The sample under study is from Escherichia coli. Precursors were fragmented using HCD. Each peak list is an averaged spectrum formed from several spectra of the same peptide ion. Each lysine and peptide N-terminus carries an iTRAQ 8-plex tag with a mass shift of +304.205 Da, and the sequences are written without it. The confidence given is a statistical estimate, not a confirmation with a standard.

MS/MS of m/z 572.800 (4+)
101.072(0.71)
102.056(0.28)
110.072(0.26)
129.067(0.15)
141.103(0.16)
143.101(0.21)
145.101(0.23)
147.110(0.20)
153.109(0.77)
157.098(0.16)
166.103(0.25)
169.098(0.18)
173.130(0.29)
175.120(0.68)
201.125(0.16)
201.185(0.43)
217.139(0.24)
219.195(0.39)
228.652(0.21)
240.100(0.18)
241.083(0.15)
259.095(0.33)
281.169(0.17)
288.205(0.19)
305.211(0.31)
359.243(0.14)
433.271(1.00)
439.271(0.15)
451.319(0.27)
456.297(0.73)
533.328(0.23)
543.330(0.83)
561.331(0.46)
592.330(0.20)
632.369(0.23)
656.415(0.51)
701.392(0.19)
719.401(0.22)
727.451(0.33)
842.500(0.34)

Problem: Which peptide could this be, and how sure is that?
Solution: QQASLEEQNNDALSPAIR [0.99]

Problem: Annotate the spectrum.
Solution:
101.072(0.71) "imm(Q)"
102.056(0.28) "imm(E)"
110.072(0.26) "none"
129.067(0.15) "none"
141.103(0.16) "int PA-CO"
143.101(0.21) "none"
145.101(0.23) "none"
147.110(0.20) "none"
153.109(0.77) "none"
157.098(0.16) "none"
166.103(0.25) "none"
169.098(0.18) "int PA"
173.130(0.29) "int SL-CO"
175.120(0.68) "y1"
201.125(0.16) "int SL"
201.185(0.43) "none"
217.139(0.24) "none"
219.195(0.39) "none"
228.652(0.21) "y4²⁺"
240.100(0.18) "none"
241.083(0.15) "int EE-H2O"
259.095(0.33) "int EE"
281.169(0.17) "none"
288.205(0.19) "y2"
305.211(0.31) "whole tag"
359.243(0.14) "y3"
433.271(1.00) "b1"
439.271(0.15) "y4-NH3"
451.319(0.27) "none"
456.297(0.73) "y4"
533.328(0.23) "none"
543.330(0.83) "y5"
561.331(0.46) "b2"
592.330(0.20) "none"
632.369(0.23) "b3"
656.415(0.51) "y6"
701.392(0.19) "b4-H2O"
719.401(0.22) "b4"
727.451(0.33) "y7"
842.500(0.34) "none"

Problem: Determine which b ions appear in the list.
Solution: b1, b2, b3 and b4.

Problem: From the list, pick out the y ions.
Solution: y1, y2, y3, y4, y5, y6 and y7.